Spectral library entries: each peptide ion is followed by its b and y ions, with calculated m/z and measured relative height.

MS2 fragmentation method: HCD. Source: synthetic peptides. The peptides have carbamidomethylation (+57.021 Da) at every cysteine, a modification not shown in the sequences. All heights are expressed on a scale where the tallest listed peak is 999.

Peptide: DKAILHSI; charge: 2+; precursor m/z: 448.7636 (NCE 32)
110.071	999 imm(H)
132.102	176 y1
219.134	738 y2
244.129	524 b2
315.166	359 b3
339.700	500 b6^2
356.193	920 y3
383.216	287 b7^2
391.250	294 y7^2
428.250	131 b4
469.277	240 y4
541.334	153 b5
582.361	180 y5
653.398	538 y6
678.393	123 b6
765.425	20 b7
781.493	4 y7

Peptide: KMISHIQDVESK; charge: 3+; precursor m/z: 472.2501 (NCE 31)
147.113	392 y1
234.145	915 y2
299.163	207 b5^2
355.705	69 b6^2
363.187	90 y3
409.716	91 y7^2
419.734	895 b7^2
462.256	278 y4
477.247	305 b8^2
478.246	361 y8^2
521.762	491 y9^2
526.781	121 b9^2
577.283	297 y5
578.304	632 y10^2
591.303	178 b10^2
597.318	491 b5
634.819	106 b11^2
643.824	999 y11^2
705.341	437 y6
818.425	237 y7
838.460	464 b7
1042.516	135 y9

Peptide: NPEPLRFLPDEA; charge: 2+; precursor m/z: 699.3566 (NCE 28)
212.103	426 b2
219.098	100 y2
334.124	31 y3
341.146	410 b3
427.730	14 b7^2
431.177	999 y4
484.272	64 b8^2
529.287	77 y9^2
532.798	34 b9^2
544.261	48 y5
590.311	70 b10^2
593.809	12 y10^2
642.335	306 y11^2
654.833	128 b11^2
707.383	36 b6
847.431	49 y7
854.452	53 b7
960.515	24 y8
967.536	681 b8
1057.568	945 y9
1179.616	69 b10
1186.610	101 y10

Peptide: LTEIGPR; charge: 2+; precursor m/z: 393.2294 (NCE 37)
175.119	260 y1
215.139	208 b2
272.172	118 y2
329.193	620 y3
344.182	22 b3
442.277	999 y4
571.320	829 y5
672.367	790 y6

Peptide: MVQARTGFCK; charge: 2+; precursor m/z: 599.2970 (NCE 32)
147.113	305 y1
231.116	318 b2
307.143	358 y2
359.175	119 b3
420.213	14 y7^2
430.212	28 b4
454.212	49 y3
484.243	466 y8^2
511.233	64 y4
526.244	28 b9^2
533.777	443 y9^2
586.313	110 b5
612.281	104 y5
687.361	37 b6
744.382	74 b7
768.382	123 y6
839.419	465 y7
891.451	389 b8
967.478	999 y8
1051.481	224 b9
1066.546	167 y9

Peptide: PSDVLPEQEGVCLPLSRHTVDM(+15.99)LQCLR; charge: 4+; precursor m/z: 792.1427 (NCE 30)
175.119	129 y1
185.092	140 b2
300.119	403 b3
399.187	598 b4
512.271	802 b5
581.299	185 y14^3
609.324	32 b6
672.338	84 y16^3
672.339	84 b18^3
705.360	30 y17^3
724.368	64 y18^3
738.367	54 b7
766.377	65 y12^2
767.382	42 y19^3
777.386	44 b21^3
810.068	47 y20^3
822.919	37 y13^2
826.398	47 b22^3
836.412	110 y6
864.093	73 b23^3
866.425	82 b8
871.445	999 y14^2
885.433	557 y22^3
923.128	87 y23^3
927.987	144 y15^2
951.439	78 y7
995.468	70 b9
1008.003	481 y16^2
1008.004	481 b18^2
1023.504	54 y26^3
1052.490	179 b10
1058.528	82 b19^2
1086.048	152 y18^2
1151.555	204 y9
1151.558	204 b11
1327.646	46 y22^2

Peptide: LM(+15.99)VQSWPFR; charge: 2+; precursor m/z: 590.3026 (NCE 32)
175.119	100 y1
261.127	517 b2
322.187	31 y2
360.195	107 b3
410.709	8 y6^2
419.240	368 y3
460.243	13 y7^2
488.254	22 b4
533.761	35 y8^2
575.286	17 b5
605.319	148 y4
692.352	422 y5
761.365	6 b6
820.410	479 y6
919.478	999 y7
1066.514	43 y8

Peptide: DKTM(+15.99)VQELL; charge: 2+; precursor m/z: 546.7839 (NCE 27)
132.102	532 y1
244.129	77 b2
245.186	330 y2
296.144	7 b5^2
345.177	17 b3
360.173	172 b6^2
374.229	40 y3
424.695	504 b7^2
481.237	96 b8^2
489.270	12 y8^2
492.212	106 b4
502.287	58 y4
591.281	201 b5
601.356	7 y5
719.339	195 b6
848.382	999 b7
961.466	365 b8